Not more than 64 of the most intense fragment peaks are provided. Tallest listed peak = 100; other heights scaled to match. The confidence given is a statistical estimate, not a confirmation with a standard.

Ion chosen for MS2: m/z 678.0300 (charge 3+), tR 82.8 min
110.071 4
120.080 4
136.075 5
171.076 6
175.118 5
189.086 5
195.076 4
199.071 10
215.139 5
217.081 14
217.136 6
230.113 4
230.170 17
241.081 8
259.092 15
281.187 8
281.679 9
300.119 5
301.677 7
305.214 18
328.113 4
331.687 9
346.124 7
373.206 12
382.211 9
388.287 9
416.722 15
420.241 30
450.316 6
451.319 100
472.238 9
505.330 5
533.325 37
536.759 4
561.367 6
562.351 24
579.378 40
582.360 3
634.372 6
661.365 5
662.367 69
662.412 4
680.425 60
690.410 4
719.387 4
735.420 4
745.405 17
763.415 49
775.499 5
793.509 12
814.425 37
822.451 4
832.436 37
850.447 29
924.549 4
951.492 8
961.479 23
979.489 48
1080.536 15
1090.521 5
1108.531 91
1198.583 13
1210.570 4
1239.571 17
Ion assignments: internal TS-H2O 171.076 | internal TS 189.086 | internal SE-H2O 199.071 | internal LT 215.139 | internal SE 217.081 | internal TQ 230.113 | internal EE-H2O 241.081 | internal EE 259.092 | y2-NH3^2 281.679 | tag ion 305.214 | internal SEE-H2O 328.113 | internal SEE 346.124 | b1 420.241 | y1 451.319 | a2 505.330 | b2 533.325 | y2-H2O 561.367 | y2-NH3 562.351 | y2 579.378 | a3 634.372 | b3 662.367 | y3-H2O 662.412 | y3 680.425 | a4 735.420 | b4-H2O 745.405 | b4 763.415 | y4-H2O 775.499 | y4 793.509 | a5 822.451 | b5-H2O 832.436 | b5 850.447 | y5 924.549 | a6 951.492 | b6-H2O 961.479 | b6 979.489 | a7 1080.536 | b7-H2O 1090.521 | b7 1108.531 | b8 1239.571
Possible peptides:
1) [+304.2071]-DIETSEEMLTQK[+304.2071] 99%
Modifications: a TMTpro tag on the N-terminus and a TMTpro tag on K12
Molecular formula: C74[13C]14H148N16[15N]4O31S
Precursor mass error: -0.5 ppm
Bonds covered: 11 of 11
Source protein: Inhibitor of nuclear factor kappa-B kinase-interacting protein (Ikbip, Q9DBZ1)
Precursor neutral mass: 2031.068 Da

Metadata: The material is from Mus musculus. Conditions of this sample: material: chondrocytes; extract: total protein (unenriched); fraction: 04. The protease here was trypsin. Spectrometer: Orbitrap Fusion Lumos.